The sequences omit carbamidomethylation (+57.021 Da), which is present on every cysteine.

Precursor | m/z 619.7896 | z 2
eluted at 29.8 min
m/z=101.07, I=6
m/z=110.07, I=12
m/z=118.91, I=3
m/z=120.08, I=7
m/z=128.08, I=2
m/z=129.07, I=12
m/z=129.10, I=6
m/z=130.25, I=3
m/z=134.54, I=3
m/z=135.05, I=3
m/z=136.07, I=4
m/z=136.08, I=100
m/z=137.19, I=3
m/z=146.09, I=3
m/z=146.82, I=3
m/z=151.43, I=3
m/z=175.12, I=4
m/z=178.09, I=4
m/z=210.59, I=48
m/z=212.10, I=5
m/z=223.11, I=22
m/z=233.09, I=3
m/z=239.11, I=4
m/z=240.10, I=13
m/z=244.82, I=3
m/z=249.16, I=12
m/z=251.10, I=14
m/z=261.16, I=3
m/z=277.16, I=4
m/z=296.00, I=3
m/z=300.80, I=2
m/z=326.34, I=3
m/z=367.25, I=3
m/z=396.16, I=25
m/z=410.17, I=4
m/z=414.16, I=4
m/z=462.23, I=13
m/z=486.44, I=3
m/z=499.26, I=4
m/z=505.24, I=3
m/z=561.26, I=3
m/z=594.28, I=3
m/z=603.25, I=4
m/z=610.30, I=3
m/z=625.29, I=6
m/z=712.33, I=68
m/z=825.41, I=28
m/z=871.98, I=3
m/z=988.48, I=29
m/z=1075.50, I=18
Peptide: YSYISYSNNK
Estimated probability: 99%
Formula: C56H79N13O19
Calculated mass: 1237.5615 Da
Precursor mass error: +2.5 ppm
Share of listed intensity explained: 66%
Measured neutral mass: 1237.565 Da
Residues the ladder does not order: S7-N8, N9-K10
Annotation:
y1-H2O	129.10
immonium Y	136.08
a2	223.11
b2-H2O	233.09
int. YI-CO	249.16
b2	251.10
y2	261.16
int. YI	277.16
b3-H2O	396.16
b3	414.16
y4	462.23
y5	625.29
y6	712.33
y7	825.41
y8	988.48
y9	1075.50

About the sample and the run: The biological source of the sample is Homo sapiens. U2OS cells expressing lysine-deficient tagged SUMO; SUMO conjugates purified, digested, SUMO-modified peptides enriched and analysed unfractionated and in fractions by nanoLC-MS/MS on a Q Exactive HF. Enzyme used for proteolysis: trypsin. Fragmentation = HCD.